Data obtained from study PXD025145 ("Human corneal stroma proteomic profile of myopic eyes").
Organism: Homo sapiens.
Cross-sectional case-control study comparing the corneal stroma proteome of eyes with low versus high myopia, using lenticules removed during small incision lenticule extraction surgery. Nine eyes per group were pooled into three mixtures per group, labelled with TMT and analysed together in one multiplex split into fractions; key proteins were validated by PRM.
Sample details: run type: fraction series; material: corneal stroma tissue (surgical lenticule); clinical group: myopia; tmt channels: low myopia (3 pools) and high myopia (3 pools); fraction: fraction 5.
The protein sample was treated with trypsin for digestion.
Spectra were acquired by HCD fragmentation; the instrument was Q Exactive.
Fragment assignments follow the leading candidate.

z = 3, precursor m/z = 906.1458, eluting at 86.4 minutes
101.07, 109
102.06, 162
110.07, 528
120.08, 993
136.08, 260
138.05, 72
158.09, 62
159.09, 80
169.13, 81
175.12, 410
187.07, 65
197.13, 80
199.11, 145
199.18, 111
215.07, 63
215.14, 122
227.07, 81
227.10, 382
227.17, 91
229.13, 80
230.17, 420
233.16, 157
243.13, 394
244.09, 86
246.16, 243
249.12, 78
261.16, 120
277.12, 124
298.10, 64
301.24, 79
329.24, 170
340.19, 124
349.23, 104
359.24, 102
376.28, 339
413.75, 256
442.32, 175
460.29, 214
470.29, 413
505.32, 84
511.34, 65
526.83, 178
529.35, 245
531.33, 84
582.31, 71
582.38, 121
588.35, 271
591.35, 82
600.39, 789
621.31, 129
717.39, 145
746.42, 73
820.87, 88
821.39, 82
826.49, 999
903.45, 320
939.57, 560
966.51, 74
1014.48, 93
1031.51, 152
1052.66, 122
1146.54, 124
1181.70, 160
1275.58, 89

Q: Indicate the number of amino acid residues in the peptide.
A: It has 23 residues.

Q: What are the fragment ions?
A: {"175.12": "y1 +R", "246.16": "y2 +A", "359.24": "y3 +L", "460.29": "y4 +T", "531.33": "y5 +A", "588.35": "y6 +G", "717.39": "y7 +E", "903.45": "y9 +GE", "1031.51": "y10 +Q", "1146.54": "y11 +D", "1275.58": "y12 +E", "329.24": "b1 +[TMT6plex]-V", "442.32": "b2 +L", "529.35": "b3 +S", "600.39": "b4 +A", "826.49": "b6 +PE", "939.57": "b7 +L", "1052.66": "b8 +L", "1181.70": "b9 +E", "158.09": "y1-NH3", "229.13": "y2-NH3", "1014.48": "y10-NH3", "511.34": "b3-H2O", "582.38": "b4-H2O", "301.24": "a1", "187.07": "int(GE)", "197.13": "int(TL-H2O)", "199.11": "int(PE-CO)", "199.18": "int(LL-CO)", "215.14": "int(TL)", "227.10": "int(PE)", "227.17": "int(LL)", "233.16": "int(FL-CO)", "243.13": "int(EL)", "244.09": "int(DQ)", "249.12": "int(EF-CO)", "261.16": "int(FL)", "277.12": "int(EF)", "340.19": "int(PEL)", "582.31": "int(PELLE)", "101.07": "Q immonium", "102.06": "E immonium", "120.08": "F immonium", "230.17": "whole tag"}

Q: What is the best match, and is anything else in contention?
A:
1. [TMT6plex]-VLSAPELLEFLEDQGEEGATLAR: 99%